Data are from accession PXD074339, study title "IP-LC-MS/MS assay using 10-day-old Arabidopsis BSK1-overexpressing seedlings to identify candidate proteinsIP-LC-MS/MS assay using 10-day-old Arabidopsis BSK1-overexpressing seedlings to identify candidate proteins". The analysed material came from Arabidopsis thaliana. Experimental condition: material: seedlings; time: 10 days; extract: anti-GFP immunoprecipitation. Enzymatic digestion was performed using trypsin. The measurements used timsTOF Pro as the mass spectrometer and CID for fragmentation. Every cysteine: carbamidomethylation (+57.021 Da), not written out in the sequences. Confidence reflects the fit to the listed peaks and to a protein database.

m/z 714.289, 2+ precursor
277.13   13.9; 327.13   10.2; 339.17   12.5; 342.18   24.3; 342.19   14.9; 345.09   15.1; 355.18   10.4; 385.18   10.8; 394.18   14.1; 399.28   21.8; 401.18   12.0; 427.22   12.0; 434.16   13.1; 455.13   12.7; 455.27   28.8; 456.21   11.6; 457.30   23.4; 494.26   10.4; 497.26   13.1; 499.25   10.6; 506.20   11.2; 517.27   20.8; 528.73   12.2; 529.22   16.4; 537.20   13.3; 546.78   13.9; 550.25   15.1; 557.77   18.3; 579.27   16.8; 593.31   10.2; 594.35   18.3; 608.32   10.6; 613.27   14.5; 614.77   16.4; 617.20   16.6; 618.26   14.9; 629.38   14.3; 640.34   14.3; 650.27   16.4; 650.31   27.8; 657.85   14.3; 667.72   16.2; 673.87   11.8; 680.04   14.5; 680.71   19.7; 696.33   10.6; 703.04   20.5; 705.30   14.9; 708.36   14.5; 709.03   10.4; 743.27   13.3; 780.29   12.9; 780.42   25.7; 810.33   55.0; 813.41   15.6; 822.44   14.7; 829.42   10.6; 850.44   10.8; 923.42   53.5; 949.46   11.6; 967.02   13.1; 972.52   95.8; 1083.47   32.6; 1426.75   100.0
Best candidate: SDAACLCLSCDR
Certainty: 60%
Precursor neutral mass: 1426.563 Da
Labelled peaks: 810.33 -> y6; 923.42 -> y7 +L; 618.26 -> b6; 327.13 -> b4-H2O